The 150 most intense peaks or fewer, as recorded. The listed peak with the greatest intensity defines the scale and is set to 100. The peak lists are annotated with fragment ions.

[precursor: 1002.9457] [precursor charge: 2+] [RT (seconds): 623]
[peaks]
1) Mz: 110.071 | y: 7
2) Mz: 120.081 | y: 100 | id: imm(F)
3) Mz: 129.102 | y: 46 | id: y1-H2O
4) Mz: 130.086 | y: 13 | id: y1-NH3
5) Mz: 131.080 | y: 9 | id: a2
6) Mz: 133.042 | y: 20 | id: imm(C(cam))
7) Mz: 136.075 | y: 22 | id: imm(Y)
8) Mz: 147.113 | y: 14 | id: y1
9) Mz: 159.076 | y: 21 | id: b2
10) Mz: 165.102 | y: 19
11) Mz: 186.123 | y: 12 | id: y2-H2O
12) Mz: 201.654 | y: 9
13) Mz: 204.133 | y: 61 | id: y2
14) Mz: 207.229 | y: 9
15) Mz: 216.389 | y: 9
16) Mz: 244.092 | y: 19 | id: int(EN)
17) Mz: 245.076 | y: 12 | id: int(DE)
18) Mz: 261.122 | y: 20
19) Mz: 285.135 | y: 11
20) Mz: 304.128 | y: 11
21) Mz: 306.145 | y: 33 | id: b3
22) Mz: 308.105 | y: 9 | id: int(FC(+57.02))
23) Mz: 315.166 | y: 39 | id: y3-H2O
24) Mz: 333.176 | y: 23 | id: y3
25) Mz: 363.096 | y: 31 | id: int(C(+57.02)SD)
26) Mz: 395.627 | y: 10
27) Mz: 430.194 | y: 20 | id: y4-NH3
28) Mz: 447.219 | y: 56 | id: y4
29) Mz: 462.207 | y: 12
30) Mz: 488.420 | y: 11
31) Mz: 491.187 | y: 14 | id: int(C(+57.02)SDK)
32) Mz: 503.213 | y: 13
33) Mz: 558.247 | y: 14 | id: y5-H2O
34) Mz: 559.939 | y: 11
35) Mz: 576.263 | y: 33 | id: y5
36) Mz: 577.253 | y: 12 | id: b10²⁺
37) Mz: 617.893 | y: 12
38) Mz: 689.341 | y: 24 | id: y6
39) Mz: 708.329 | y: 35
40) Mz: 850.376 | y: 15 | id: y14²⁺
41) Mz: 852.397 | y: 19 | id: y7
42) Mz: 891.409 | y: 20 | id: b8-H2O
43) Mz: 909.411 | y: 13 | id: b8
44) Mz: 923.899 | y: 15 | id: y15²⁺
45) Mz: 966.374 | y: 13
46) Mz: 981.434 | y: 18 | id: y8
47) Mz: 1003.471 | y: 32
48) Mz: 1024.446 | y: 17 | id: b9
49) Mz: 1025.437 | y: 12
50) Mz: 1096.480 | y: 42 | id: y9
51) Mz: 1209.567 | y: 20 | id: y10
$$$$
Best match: SAFC(+57.02)SDKLDEYLENEGK 99%
Modified residues: carbamidomethylation on C4
Formula: C85H129N21O33S
Share of listed intensity explained: 77%
Bonds covered: 12 of 16
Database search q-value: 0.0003
Residues whose order the peaks leave open: S1-A2, C4-K7

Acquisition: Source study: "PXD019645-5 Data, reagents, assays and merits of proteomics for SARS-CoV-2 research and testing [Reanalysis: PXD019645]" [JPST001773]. Digestion: trypsin. The peptides were measured on Orbitrap Fusion Lumos.